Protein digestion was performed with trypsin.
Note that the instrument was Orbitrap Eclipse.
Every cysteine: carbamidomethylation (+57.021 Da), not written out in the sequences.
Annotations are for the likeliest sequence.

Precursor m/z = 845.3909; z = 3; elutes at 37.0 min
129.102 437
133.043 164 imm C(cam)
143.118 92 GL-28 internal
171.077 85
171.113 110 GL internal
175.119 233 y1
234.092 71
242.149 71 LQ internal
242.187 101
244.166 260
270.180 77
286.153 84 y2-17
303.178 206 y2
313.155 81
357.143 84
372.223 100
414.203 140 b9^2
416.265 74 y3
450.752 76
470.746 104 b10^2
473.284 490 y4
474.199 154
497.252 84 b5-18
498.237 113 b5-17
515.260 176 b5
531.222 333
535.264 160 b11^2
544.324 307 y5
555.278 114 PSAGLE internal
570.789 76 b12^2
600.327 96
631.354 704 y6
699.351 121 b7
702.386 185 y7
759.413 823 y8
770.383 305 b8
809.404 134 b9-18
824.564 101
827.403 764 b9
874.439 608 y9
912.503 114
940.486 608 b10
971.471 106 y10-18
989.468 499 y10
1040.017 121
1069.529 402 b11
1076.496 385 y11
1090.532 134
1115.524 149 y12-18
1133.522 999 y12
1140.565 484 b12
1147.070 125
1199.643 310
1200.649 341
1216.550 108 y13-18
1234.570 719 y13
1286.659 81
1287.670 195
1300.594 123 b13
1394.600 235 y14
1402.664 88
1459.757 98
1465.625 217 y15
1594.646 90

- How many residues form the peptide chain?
  Residue count: 26.

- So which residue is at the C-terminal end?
  Residue: arginine (R).

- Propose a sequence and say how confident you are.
  KGNQSPSAGLEACTGSDDGASAGLQR (0.99)